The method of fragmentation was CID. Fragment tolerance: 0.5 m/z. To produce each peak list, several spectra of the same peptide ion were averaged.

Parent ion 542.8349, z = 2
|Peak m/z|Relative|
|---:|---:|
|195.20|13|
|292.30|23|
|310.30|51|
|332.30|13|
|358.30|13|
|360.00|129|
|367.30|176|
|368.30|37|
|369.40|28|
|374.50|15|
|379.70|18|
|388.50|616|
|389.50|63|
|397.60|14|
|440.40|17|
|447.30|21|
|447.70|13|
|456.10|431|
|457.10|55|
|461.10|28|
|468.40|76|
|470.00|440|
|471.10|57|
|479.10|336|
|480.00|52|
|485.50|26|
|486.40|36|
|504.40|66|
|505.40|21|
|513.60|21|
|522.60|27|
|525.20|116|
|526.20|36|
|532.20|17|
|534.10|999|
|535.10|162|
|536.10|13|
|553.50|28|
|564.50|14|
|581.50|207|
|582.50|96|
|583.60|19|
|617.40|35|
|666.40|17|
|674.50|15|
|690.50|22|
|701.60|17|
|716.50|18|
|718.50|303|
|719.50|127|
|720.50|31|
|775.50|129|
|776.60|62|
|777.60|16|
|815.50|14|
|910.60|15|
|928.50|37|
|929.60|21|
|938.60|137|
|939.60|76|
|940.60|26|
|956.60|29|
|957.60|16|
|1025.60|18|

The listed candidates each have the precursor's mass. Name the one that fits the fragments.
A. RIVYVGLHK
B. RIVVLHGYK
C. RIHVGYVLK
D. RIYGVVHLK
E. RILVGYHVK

B (RIVVLHGYK).

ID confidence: 0.99
Assigned peaks:
310.30	y2
367.30	y3
504.40	y4
617.40	y5
468.40	b4
581.50	b5
718.50	b6
360.00	b6++
775.50	b7
388.50	b7++
938.60	b8
470.00	b8++
292.30	y2-H2O
486.40	y4-H2O
553.50	a5
690.50	a6
534.10	p-H2O++
368.30	y3 13C
505.40	y4 13C
582.50	b5 13C
719.50	b6 13C
776.60	b7 13C
939.60	b8 13C